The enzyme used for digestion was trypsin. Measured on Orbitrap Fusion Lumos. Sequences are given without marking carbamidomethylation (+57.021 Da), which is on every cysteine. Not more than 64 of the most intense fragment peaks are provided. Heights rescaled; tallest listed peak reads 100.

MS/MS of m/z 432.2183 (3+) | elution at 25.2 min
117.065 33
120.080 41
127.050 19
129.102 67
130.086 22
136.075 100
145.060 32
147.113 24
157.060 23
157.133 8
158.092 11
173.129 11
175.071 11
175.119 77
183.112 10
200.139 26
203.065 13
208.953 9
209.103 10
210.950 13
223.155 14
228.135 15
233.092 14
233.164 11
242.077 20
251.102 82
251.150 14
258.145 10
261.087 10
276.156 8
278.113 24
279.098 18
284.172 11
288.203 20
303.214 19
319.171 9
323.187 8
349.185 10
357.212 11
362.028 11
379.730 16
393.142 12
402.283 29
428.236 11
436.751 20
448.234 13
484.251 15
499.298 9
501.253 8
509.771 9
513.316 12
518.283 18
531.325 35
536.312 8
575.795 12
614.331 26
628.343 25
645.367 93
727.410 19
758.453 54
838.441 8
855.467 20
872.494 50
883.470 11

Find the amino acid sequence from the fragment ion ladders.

Precursor neutral mass is 1293.633 Da (m/z 432.2183, charge state 3+).

Stepping through the y ions from the C-terminus, beginning from water plus a proton (19.018):
y1 175.119: +156.101 = R
y2 303.214: +128.095 = K
y3 402.283: +99.069 = V
y4 531.325: +129.042 = E
y5 645.367: +114.042 = N
y6 758.453: +113.086 = L/I
y7 872.494: +114.041 = N
Subtracting the last y ion from MH+: 422.15 = unidentified residues

Combined: <422.15>NLNEVKR. These steps give only the mass of each gap. L stands for leucine or isoleucine, which have the same mass.

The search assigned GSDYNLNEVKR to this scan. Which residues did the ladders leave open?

GSDY weighs 422.144, for the gap of 422.15.
The whole peptide comes to 1293.631 Da, against 1293.633 measured.

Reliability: confident, 99%
Ions assigned: {"immonium Y": 136.075, "y5": 645.367, "DY-CO internal": 251.102, "y1": 175.119, "y6": 758.453, "y7": 872.494, "y4": 531.325, "a2": 117.065, "b2": 145.060, "y3": 402.283, "NL-CO internal": 200.139, "y5-NH3": 628.343, "YN internal": 278.113, "y7-NH3": 855.467, "b3-H2O": 242.077, "y7²⁺": 436.751, "b2-H2O": 127.050, "y2": 303.214, "y8²⁺": 518.283, "DY internal": 279.098, "y6²⁺": 379.730, "NL internal": 228.135, "SD internal": 203.065, "DYN internal": 393.142, "y9²⁺": 575.795, "y4-H2O": 513.316, "SD-CO internal": 175.071, "y1-NH3": 158.092, "y7-NH3²⁺": 428.236, "EVK internal": 357.212, "y8-NH3²⁺": 509.771, "y5²⁺": 323.187}